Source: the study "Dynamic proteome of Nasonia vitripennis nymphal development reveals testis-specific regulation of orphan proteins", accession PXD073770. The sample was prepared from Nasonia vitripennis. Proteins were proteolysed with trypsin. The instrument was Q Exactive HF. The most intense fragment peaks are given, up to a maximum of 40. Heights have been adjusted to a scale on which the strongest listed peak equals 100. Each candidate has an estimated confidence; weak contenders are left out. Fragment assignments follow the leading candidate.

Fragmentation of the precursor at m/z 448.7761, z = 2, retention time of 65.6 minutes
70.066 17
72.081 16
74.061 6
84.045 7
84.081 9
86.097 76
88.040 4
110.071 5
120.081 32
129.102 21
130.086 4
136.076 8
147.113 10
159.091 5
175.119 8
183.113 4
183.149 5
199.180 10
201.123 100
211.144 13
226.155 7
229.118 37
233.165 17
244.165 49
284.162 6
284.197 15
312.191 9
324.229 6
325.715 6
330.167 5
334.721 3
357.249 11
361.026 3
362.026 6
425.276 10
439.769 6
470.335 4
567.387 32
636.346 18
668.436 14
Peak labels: 147.113 -> y1 | 244.165 -> y2 | 357.249 -> y3 | 470.335 -> y4 | 567.387 -> y5 | 284.197 -> y5^2 | 668.436 -> y6 | 334.721 -> y6^2 | 229.118 -> b2 | 330.167 -> b3 | 129.102 -> y1-18 | 130.086 -> y1-17 | 226.155 -> y2-18 | 325.715 -> y6-18^2 | 88.040 -> a1 | 201.123 -> a2 | 439.769 -> precursor-18^2 | 183.149 -> PL-28 internal | 211.144 -> PL internal | 312.191 -> LTP internal | 324.229 -> PLL internal | 425.276 -> LTPL internal | 70.066 -> imm(P) | 74.061 -> imm(T) | 84.081 -> imm(K-17) | 86.097 -> imm(L/I)
Match: DLTPLLPK
Confidence in the match: very high
Modifications: none | Elemental formula: C42H73N9O12 | Precursor mass error: -0.2 ppm | Explained intensity: 77% | Bond coverage: 6 of 7 | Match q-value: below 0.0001 | Precursor neutral mass: 895.538 Da